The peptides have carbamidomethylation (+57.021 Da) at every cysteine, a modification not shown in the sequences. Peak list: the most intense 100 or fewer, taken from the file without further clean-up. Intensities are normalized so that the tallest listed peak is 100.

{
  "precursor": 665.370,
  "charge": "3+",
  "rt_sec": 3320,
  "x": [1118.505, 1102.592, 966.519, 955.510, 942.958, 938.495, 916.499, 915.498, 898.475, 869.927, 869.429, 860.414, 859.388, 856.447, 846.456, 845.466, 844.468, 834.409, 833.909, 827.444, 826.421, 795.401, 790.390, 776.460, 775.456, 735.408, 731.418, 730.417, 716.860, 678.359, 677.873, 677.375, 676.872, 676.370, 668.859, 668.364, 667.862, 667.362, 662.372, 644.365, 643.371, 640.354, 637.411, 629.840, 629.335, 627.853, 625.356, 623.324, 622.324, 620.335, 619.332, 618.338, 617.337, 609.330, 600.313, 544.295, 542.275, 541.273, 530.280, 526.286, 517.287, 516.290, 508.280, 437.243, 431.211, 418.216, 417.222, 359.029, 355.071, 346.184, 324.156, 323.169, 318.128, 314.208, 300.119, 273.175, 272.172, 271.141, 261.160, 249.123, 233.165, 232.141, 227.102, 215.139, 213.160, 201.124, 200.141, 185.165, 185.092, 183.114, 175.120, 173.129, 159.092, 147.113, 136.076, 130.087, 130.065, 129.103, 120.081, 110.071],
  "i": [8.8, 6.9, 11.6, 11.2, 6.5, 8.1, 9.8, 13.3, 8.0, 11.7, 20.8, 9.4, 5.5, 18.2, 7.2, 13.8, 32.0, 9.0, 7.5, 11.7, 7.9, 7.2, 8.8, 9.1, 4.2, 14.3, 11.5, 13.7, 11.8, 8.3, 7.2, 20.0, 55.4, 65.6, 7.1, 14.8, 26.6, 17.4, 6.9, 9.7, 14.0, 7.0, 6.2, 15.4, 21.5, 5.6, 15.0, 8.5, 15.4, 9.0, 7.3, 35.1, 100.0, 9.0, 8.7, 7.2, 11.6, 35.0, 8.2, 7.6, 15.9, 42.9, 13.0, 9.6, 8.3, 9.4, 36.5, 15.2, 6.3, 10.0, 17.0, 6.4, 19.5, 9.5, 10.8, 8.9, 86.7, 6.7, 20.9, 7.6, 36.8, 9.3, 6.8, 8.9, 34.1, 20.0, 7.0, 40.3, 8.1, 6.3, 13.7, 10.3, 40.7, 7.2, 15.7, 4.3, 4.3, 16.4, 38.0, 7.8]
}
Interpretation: LVTTDLPPQ(+0.98)LANLTVANGR (firm, 99%)
Matched intensity: 51%; Bond coverage: 15 of 18; Protein: Mediator of RNA polymerase II transcription subunit 14 (MED14, O60244); Position in protein: 203-221; Precursor neutral mass: 1993.088 Da; Order not fixed by the main ion series: L1-V2, T4-D5, P8-Q9
Peak assignments:
617.337: y6
676.370: y13^2
676.872: y13^2 M+1
516.290: y5
185.165: a2
417.222: y4
618.338: y6 M+1
213.160: b2
844.468: y8
667.862: y13-17^2
677.375: y13^2 M+2
318.128: int. TTD
667.362: y13-18^2
324.156: int. PPQ(+0.98)
622.324: int. PPQ(+0.98)LAN
625.356: b6-18
668.364: y13-17^2 M+1
643.371: b6
845.466: y8 M+1
175.120: y1
730.417: y7
915.498: y9
508.280: int. PPQ(+0.98)LA
827.444: y8-17
966.519: b9
731.418: y7 M+1
300.119: int. TTD-18
346.184: y3
916.499: y9 M+1
437.243: int. LPPQ(+0.98)
314.208: b3
232.141: y2
600.313: y6-17
623.324: int. PPQ(+0.98)LAN M+1
530.280: b5
898.475: y9-17
619.332: y12-17^2
677.873: y13^2 M+3
627.853: y12^2

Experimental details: Species of origin: Homo sapiens. Enzymatic digestion was performed using trypsin. MS/MS fragmentation: HCD.